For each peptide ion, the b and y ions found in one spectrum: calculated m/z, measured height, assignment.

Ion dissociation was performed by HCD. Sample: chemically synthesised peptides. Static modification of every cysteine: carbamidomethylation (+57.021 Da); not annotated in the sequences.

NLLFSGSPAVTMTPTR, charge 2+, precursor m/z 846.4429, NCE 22
175.119 40 y1
228.134 430 b2
341.218 899 b3
373.219 240 y3
474.267 160 y4
488.287 270 b4
575.319 140 b5
602.803 20 y12(2+)
605.308 80 y5
632.340 50 b6
676.337 180 y13(2+)
706.355 350 y6
719.372 270 b7
732.879 350 y14(2+)
887.462 420 b9
973.514 999 y9
986.531 110 b10
1060.546 220 y10
1087.578 30 b11
1117.567 440 y11
1204.599 719 y12
1218.619 30 b12
1319.666 70 b13
1351.667 729 y13
1464.752 120 y14

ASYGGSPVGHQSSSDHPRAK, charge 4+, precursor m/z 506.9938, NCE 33
147.113 20 y1
159.076 320 b2
236.156 20 y4(2+)
304.685 330 y5(2+)
374.251 30 y3
417.206 20 y11(3+)
436.213 40 y12(3+)
469.236 30 y13(3+)
471.304 579 y4
492.746 30 y9(2+)
501.587 999 y14(3+)
530.597 240 y15(3+)
549.605 90 y16(3+)
556.776 90 y10(2+)
568.612 549 y17(3+)
603.275 70 b18(3+)
608.363 450 y5
622.966 30 y18(3+)
625.305 280 y11(2+)
653.816 689 y12(2+)
703.350 300 y13(2+)
751.877 909 y14(2+)
795.393 110 y15(2+)
810.422 60 y7
823.903 150 y16(2+)
852.414 410 y17(2+)
897.454 80 y8
984.486 130 y9
1112.544 110 y10

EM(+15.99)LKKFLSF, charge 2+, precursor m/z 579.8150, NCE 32
166.086 546 y1
253.118 999 y2
277.085 258 b2
441.776 124 y7(2+)
497.276 237 b8(2+)
513.271 51 y4
515.294 155 y8(2+)
641.366 227 y5
646.359 62 b5
769.461 247 y6
793.428 113 b6
882.545 309 y7
906.512 175 b7

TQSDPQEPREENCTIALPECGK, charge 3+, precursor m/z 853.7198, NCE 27
204.134 20 y2
230.114 539 b2
317.146 60 b3
364.165 140 y3
432.173 150 b4
493.208 20 y4
590.260 759 y5
657.284 10 b6
703.344 170 y6
706.308 10 b12(2+)
774.381 260 y7
786.326 90 b7
836.847 30 b14(2+)
838.890 10 y14(2+)
887.417 390 y15(2+)
893.389 20 b15(2+)
928.908 20 b16(2+)
951.938 70 y16(2+)
988.513 60 y9
1015.967 40 y17(2+)
1064.494 999 y18(2+)
1122.007 90 y19(2+)
1148.544 20 y10
1165.523 529 y20(2+)

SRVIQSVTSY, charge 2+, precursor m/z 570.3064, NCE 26
182.081 569 y1
244.140 20 b2
269.113 859 y2
336.195 70 b6(2+)
343.209 20 b3
370.161 330 y3
385.730 90 b7(2+)
436.253 290 b8(2+)
456.293 140 b4
469.229 20 y4
479.769 30 b9(2+)
556.261 30 y5
584.352 280 b5
671.383 230 b6
684.320 20 y6
770.452 999 b7
871.500 849 b8
958.532 360 b9

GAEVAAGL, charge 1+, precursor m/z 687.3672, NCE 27
129.066 260 b2
132.102 20 y1
189.123 220 y2
258.108 999 b3
260.160 140 y3
331.198 270 y4
357.177 719 b4
428.214 969 b5
430.266 150 y5
499.251 729 b6
556.273 270 b7
559.309 30 y6

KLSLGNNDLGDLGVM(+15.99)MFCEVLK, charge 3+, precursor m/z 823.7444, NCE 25
147.113 220 y1
260.197 180 y2
359.265 50 y3
421.722 40 b8(2+)
442.302 50 b4
488.308 90 y4
537.245 360 y8(2+)
564.288 220 b11(2+)
586.779 110 y9(2+)
615.290 100 y10(2+)
620.830 80 b12(2+)
648.339 230 y5
649.341 330 b13(2+)
671.832 130 y11(2+)
698.875 150 b14(2+)
772.393 180 b15(2+)
795.407 619 y6
814.398 40 y14(2+)
842.437 150 b8
911.447 70 b17(2+)
926.447 589 y7
955.521 140 b9
1012.542 100 b10
1073.483 999 y8
1105.518 60 b20(2+)
1127.569 529 b11
1172.551 160 y9
1229.573 430 y10
1240.653 330 b12
1297.675 370 b13
1396.743 190 b14
1514.705 50 y13

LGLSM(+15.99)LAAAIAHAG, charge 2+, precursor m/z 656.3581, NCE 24
147.076 10 y2
171.113 100 b2
284.135 350 y3
284.197 240 b3
355.172 500 y4
371.229 180 b4
468.257 480 y5
471.247 90 y10(2+)
514.763 360 y11(2+)
518.264 280 b5
539.294 490 y6
571.305 320 y12(2+)
583.324 470 b12(2+)
599.816 160 y13(2+)
610.331 789 y7
618.842 480 b13(2+)
631.348 310 b6
681.368 999 y8
702.385 220 b7
773.423 140 b8
794.452 450 y9
844.460 180 b9
941.487 240 y10
957.544 110 b10
1028.519 360 y11
1141.603 20 y12
1198.625 50 y13

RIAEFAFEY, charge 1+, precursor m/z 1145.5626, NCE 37
182.081 53 y1
270.192 210 b2
311.124 53 y2
341.230 184 b3
458.192 53 y3
470.272 999 b4
617.341 237 b5
688.378 210 b6
835.446 210 b7
964.489 421 b8

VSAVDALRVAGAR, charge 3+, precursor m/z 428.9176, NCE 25
175.119 10 y1
187.108 80 b2
258.145 10 b3
407.256 70 y8(2+)
464.770 140 y9(2+)
514.304 170 y10(2+)
549.823 689 y11(2+)
593.339 999 y12(2+)

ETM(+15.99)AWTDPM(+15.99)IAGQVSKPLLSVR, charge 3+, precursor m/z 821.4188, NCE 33
175.119 276 y1
274.187 103 y2
361.219 121 y3
378.133 190 b3
449.170 138 b4
627.880 138 y12(2+)
684.440 810 y6
806.466 999 y15(2+)
863.980 138 y16(2+)
899.567 568 y8
914.503 379 y17(2+)
998.636 258 y9
1007.543 103 y18(2+)
1043.062 103 y19(2+)
1183.716 672 y11
1254.753 637 y12
1367.837 172 y13

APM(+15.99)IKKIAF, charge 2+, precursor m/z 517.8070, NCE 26
166.086 150 y1
169.097 90 b2
237.123 190 y2
316.133 40 b3
350.207 10 y3
399.749 200 b7(2+)
429.217 50 b4
433.762 270 y7(2+)
435.267 579 b8(2+)
478.302 70 y4
482.288 999 y8(2+)
557.312 20 b5
606.397 90 y5
685.407 40 b6
719.481 90 y6
798.491 110 b7
866.517 90 y7
869.528 30 b8

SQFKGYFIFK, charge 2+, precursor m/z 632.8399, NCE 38
147.113 829 y1
216.098 999 b2
294.181 839 y2
363.166 130 b3
407.265 130 y3
554.334 110 y4
711.346 190 b6
717.397 70 y5
774.419 430 y6
858.414 260 b7
902.513 220 y7
1049.582 170 y8